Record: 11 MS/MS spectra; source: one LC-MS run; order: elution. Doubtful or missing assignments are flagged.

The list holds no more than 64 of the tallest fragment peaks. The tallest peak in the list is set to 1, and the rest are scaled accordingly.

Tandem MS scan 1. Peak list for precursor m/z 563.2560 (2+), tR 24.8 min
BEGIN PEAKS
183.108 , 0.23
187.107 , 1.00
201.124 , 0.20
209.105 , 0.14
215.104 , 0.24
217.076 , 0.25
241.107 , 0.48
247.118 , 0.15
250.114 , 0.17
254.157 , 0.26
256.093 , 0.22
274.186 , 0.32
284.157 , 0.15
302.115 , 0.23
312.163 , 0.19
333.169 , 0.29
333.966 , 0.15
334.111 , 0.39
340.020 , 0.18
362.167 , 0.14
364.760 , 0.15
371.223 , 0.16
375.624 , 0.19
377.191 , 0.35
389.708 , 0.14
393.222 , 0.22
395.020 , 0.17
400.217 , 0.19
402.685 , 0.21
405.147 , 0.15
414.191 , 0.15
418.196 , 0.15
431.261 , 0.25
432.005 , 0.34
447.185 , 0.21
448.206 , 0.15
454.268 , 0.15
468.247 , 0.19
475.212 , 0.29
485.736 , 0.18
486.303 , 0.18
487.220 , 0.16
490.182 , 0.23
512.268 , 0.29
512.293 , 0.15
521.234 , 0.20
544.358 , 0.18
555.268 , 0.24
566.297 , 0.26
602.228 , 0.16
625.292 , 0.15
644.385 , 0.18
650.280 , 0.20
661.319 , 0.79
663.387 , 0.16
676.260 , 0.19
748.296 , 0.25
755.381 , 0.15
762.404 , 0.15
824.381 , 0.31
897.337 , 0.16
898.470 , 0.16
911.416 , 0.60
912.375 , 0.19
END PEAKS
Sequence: DVSYGDGVGEK
Certainty: tentative
Close rivals: nothing close
Neutral mass: 1124.497 Da
Explained peaks:
187.107  a_2
215.104  b_2
447.185  b_4-H2O
661.319  y_7
676.260  b_7-H2O
824.381  y_8
911.416  y_9

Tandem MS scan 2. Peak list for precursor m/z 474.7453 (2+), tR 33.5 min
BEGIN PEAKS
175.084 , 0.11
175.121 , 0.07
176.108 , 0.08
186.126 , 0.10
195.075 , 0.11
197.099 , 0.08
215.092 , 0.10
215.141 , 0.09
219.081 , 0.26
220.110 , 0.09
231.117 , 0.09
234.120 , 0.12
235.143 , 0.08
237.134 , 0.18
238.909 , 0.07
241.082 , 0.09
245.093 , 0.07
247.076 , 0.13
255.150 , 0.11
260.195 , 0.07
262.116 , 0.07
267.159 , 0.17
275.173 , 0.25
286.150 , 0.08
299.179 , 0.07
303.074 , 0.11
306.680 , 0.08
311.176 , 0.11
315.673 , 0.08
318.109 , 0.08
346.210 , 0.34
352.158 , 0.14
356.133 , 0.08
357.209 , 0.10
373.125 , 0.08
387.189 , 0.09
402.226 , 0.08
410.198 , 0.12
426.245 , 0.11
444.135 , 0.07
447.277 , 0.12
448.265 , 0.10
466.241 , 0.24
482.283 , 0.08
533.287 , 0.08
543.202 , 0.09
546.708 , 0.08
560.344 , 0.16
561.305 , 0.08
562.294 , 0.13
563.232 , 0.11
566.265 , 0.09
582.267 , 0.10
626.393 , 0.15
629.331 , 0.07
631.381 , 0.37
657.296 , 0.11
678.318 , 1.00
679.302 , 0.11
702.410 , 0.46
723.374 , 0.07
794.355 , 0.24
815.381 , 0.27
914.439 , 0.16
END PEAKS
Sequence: DMAALTAAGK
Certainty: firm
Close rivals: nothing close
Mods: none
Formula: C39H69N11O14S
Precursor mass error: +1.5 ppm
Neutral mass: 947.476 Da
Stretches of unproven order: D1-M2, L5-T6, A8-K10
Explained peaks:
186.126  y_2-H2O
219.081  a_2
247.076  b_2
275.173  y_3
346.210  y_4
560.344  y_6
631.381  y_7

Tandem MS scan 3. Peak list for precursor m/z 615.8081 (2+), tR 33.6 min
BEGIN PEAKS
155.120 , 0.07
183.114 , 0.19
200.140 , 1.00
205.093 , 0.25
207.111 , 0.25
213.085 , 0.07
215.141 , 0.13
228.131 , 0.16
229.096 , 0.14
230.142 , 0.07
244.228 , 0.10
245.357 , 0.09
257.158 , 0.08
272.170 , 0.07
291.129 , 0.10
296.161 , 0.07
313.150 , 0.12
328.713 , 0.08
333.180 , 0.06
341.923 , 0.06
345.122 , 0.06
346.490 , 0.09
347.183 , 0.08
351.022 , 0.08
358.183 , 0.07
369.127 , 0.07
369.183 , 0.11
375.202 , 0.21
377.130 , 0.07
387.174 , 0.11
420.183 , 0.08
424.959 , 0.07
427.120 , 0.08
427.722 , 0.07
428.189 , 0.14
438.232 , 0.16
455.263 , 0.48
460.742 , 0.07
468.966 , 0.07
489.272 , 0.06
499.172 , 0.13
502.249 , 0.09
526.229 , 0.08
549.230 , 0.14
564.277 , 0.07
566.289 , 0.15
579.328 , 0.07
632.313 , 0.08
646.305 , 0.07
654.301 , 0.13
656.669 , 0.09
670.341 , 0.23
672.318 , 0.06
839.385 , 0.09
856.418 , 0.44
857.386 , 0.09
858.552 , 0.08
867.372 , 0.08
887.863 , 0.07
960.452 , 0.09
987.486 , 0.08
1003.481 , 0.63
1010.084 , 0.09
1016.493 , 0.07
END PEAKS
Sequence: NIFGESQPNPK
Certainty: tentative
Close rivals: nothing close
Neutral mass: 1229.602 Da
Explained peaks:
200.140  a_2
228.131  b_2
313.150  int(SQP)
358.183  b_3-NH3
375.202  b_3
438.232  y_4-NH3
455.263  y_4
502.249  y_9 2+
566.289  y_5-NH3
670.341  y_6
839.385  y_8-NH3
856.418  y_8
1003.481  y_9

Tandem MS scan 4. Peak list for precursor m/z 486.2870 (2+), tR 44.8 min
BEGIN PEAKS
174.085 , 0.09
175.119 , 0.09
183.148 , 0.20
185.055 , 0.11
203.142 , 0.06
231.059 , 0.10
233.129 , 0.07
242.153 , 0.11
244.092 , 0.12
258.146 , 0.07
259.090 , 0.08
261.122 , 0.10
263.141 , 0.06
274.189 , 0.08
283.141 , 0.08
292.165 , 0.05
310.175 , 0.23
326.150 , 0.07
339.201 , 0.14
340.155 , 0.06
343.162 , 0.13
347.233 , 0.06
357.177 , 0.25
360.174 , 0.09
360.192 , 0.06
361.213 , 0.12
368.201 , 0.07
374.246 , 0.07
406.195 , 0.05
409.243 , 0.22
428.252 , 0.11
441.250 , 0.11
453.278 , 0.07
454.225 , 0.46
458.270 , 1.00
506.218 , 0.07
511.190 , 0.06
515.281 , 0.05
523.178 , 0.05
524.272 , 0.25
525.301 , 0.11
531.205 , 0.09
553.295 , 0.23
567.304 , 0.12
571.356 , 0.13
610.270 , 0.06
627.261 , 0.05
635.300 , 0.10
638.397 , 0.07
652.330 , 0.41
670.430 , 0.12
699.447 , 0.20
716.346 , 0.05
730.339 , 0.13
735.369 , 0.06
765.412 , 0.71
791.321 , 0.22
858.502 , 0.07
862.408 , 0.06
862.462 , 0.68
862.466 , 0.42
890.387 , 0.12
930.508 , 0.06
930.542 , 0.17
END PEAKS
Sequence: not identified
Neutral mass: 970.559 Da

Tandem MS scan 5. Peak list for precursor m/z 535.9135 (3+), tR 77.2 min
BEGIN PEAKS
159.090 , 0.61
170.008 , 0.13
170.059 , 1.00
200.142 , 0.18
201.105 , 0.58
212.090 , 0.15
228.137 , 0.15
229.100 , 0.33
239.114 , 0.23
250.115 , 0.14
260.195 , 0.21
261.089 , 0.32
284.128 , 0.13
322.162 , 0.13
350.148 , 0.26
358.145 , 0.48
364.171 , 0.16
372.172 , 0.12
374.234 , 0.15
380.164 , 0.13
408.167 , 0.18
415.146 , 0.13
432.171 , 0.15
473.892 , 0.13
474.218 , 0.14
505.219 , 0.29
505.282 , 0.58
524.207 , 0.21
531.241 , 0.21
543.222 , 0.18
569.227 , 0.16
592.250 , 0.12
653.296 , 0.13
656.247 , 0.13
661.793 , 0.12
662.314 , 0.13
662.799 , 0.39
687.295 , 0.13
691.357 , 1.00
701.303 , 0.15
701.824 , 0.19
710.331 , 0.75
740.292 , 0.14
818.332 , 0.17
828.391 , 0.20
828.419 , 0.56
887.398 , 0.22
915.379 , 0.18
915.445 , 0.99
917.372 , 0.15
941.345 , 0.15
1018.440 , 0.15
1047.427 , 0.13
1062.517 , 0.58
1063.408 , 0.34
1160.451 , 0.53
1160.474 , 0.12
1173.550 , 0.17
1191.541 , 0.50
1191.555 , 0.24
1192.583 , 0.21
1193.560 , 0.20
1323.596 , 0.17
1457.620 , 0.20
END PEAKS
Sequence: WPMEFSHWMNIK
Certainty: firm
Close rivals: nothing close
Mods: none
Formula: C76H104N18O17S2
Precursor mass error: -5.1 ppm
Neutral mass: 1604.719 Da
Stretches of unproven order: I11-K12
Explained peaks:
159.090  imm W
260.195  y_2
374.234  y_3
432.171  int(WMN)
505.282  y_4
569.227  int(HWMN)
653.296  y_10-NH3 2+
661.793  y_10 2+
691.357  y_5
701.824  y_11-NH3 2+
710.331  y_11 2+
828.419  y_6
915.379  b_7
915.445  y_7
1062.517  y_8
1173.550  y_9-H2O
1191.555  y_9

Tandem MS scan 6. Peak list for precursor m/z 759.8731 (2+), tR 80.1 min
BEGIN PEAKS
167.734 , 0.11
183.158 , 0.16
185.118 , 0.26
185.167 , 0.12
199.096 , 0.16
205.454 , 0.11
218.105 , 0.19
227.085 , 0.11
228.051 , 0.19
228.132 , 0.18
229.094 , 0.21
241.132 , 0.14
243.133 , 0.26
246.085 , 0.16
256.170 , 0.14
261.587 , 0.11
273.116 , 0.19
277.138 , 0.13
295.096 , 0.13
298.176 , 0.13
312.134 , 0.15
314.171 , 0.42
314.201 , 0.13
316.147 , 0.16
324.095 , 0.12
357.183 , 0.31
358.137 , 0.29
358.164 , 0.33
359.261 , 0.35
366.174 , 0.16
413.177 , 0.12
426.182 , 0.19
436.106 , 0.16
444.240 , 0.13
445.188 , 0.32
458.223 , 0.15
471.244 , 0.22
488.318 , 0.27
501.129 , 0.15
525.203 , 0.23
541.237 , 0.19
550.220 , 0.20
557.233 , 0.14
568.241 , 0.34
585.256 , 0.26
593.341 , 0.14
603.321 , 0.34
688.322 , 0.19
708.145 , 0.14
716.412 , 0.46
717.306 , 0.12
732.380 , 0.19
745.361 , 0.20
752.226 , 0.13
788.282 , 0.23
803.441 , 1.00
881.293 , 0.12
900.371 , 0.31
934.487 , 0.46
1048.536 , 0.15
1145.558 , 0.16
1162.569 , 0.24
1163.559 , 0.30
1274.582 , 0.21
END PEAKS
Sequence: (+43.01)-ALENNMSLDEIVK
Certainty: good
Close rivals: nothing close
Mods: carbamylation on the N-terminus
Formula: C63H107N17O24S
Precursor mass error: -5.2 ppm
From protein: Carbamoyl-phosphate synthase [ammonia], mitochondrial (Cps1, P07756)
Neutral mass: 1517.732 Da
Stretches of unproven order: A1-L2, D9-E10, I11-K13
Explained peaks:
228.132  b_2
316.147  int(SLD)
357.183  b_3
359.261  y_3
445.188  int(SLDE)
471.244  int(LDEI)
568.241  b_5-NH3
585.256  b_5
603.321  y_5
716.412  y_6
803.441  y_7
934.487  y_8
1048.536  y_9
1145.558  y_10-NH3
1162.569  y_10
1274.582  y_11-NH3

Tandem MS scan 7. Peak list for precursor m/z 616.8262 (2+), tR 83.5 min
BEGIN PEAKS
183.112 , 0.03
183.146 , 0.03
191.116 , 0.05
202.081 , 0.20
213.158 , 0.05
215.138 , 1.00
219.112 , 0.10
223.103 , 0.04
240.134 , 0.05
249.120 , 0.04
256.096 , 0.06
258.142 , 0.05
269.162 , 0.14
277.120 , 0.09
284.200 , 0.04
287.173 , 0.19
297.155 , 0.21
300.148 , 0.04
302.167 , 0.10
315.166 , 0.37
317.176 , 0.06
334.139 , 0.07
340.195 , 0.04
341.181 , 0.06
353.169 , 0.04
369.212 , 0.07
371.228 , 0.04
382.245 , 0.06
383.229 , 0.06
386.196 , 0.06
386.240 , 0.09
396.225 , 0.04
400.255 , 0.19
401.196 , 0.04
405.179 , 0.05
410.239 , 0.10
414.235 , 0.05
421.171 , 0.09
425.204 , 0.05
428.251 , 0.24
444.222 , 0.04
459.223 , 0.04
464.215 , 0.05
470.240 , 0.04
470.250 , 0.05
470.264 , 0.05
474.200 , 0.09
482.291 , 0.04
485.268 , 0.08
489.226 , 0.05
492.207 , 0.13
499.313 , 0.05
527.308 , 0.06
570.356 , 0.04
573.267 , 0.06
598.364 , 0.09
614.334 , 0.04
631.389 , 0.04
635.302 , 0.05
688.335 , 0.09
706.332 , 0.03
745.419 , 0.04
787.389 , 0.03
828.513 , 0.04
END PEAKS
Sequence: GGSLIVAFEGSPV
Certainty: firm
Close rivals: nothing close
Mods: none
Formula: C56H89N13O18
Precursor mass error: -5.7 ppm
Neutral mass: 1231.638 Da
Stretches of unproven order: G1-S3, E9-G10, P12-V13
Explained peaks:
191.116  int(AF-CO)
202.081  b_3
213.158  int(IV)
215.138  y_2
219.112  int(AF)
240.134  int(GSL-H2O)
258.142  int(GSL)
287.173  a_4
297.155  b_4-H2O
302.167  y_3
315.166  b_4
334.139  int(FEG)
341.181  y_4-H2O
371.228  int(GSLI)
400.255  a_5
410.239  b_5-H2O
421.171  int(FEGS)
428.251  b_5
527.308  b_6
570.356  a_7
598.364  b_7
635.302  y_6
688.335  y_7-H2O
706.332  y_7
745.419  b_8
787.389  y_8-H2O

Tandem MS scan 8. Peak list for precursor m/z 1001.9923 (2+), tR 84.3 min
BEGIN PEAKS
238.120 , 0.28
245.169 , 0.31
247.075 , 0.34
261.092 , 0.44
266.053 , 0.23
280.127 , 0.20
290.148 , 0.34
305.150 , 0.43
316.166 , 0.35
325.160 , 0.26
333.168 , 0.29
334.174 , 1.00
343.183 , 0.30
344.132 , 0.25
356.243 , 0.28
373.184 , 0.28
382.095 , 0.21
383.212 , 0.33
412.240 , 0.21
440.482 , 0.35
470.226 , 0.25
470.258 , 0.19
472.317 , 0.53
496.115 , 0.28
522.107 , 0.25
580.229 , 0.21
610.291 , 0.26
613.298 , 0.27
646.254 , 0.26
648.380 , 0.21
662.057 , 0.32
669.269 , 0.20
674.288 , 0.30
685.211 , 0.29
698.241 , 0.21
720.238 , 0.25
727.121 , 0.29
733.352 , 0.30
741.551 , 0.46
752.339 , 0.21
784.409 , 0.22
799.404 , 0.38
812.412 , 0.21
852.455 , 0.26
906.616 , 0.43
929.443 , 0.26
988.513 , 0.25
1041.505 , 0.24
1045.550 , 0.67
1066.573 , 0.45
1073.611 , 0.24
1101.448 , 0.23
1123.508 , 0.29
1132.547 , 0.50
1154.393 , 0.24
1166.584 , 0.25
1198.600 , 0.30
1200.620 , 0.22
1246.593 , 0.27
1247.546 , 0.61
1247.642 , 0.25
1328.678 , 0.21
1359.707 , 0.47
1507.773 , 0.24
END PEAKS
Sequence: SVFYFLNSGSEANDLALR
Certainty: fair
Close rivals: nothing close
Neutral mass: 2001.970 Da
Explained peaks:
316.166  b_3-H2O
334.174  b_3
472.317  y_4
988.513  y_9
1132.547  y_11
1246.593  y_12
1359.707  y_13

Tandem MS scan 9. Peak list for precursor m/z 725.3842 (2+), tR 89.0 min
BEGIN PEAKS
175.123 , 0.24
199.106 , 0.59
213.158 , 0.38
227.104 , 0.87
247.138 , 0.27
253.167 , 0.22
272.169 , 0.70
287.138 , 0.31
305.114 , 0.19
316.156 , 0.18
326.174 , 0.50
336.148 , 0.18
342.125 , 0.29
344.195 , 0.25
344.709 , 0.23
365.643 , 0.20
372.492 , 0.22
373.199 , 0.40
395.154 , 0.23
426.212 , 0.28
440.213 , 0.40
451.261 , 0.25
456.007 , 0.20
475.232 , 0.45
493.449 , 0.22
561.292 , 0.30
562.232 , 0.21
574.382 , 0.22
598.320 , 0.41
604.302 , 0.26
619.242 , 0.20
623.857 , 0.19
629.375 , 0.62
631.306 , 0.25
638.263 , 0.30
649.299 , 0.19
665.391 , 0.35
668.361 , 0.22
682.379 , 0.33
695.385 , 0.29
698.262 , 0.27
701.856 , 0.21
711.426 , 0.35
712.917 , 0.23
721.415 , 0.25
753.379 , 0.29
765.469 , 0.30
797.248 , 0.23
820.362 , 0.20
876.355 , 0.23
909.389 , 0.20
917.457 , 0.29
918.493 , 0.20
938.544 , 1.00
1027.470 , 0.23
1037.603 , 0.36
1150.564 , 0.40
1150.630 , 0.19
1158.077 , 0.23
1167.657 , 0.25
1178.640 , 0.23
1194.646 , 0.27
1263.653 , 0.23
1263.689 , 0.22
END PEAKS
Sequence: ADPEVNLLFYLR
Certainty: fair
Close rivals: nothing close
Neutral mass: 1448.754 Da
Explained peaks:
395.154  b_4-H2O
451.261  y_3
598.320  y_4
623.857  y_10-NH3 2+
711.426  y_5
938.544  y_7
1037.603  y_8
1263.689  y_10

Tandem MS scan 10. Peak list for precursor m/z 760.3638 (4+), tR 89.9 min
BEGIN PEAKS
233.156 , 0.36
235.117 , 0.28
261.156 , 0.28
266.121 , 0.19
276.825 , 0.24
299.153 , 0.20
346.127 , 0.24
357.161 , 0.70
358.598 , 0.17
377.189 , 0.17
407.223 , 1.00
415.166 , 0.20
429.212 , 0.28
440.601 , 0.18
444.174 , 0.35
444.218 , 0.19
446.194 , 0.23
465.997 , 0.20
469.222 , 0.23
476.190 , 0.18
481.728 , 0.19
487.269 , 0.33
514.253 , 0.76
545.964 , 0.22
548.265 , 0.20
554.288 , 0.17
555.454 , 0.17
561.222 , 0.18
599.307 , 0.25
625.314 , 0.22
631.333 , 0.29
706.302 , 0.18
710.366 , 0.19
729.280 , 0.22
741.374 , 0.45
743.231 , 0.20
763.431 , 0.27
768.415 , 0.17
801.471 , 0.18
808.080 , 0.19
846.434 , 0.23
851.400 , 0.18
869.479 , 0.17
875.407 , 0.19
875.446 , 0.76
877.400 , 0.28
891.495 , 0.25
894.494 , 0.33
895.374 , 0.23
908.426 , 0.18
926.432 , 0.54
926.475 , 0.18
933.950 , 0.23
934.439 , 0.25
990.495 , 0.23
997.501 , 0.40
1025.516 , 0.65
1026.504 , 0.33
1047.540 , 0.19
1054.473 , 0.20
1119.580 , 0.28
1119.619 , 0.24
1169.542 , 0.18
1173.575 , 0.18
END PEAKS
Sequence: KEWAPGAEGVFLTGEFSGWNPFSHPYK
Certainty: good
Close rivals: nothing close
Mods: none
Formula: C145H196N34O39
Precursor mass error: -4.5 ppm
From protein: 1,4-alpha-glucan branching enzyme (Gbe1, A0A0G2JTB2)
Neutral mass: 3037.426 Da
Stretches of unproven order: K1-W3, A4-G9, T13-N20, P21-H24, P25-K27
Explained peaks:
407.223  y_3
429.212  y_7-H2O 2+
444.218  b_3
469.222  int(PFSH)
851.400  b_8-H2O
875.446  y_7
877.400  y_15 2+
908.426  b_9-H2O
926.432  b_9
933.950  y_16 2+
997.501  a_10
1025.516  b_10

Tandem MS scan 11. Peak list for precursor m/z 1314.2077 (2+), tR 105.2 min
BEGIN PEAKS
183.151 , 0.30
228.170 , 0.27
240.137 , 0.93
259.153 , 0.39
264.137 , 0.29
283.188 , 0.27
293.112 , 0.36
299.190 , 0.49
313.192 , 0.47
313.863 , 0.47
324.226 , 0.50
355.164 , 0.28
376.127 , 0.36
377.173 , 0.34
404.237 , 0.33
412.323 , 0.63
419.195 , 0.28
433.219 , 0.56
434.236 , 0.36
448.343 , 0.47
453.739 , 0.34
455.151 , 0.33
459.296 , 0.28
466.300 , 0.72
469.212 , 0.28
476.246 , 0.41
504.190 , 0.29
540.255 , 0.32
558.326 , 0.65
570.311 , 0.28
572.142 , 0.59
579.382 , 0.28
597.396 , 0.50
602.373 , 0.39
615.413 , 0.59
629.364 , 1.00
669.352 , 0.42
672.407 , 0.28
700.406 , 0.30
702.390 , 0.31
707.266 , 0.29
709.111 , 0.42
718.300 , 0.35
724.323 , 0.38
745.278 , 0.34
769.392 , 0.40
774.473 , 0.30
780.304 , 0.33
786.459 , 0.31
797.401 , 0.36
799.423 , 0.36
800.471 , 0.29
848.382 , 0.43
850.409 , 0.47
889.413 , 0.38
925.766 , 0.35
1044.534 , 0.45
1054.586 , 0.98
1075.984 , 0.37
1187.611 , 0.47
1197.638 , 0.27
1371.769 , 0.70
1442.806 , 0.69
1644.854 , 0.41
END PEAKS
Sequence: AAPILYAVWAEAGFLPEAELLNLR
Certainty: fair
Close rivals: nothing close
Neutral mass: 2626.401 Da
Explained peaks:
240.137  b_3
466.300  b_5
629.364  b_6
672.407  a_7
700.406  b_7
1054.586  y_9
1371.769  y_12
1442.806  y_13

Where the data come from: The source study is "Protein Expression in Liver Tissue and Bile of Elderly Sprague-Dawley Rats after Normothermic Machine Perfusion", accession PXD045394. This sample is of Rattus norvegicus origin. Recorded for this sample: strain: Sprague-Dawley; material: liver tissue. Protein digestion was performed with trypsin. Acquisition was done on impact II.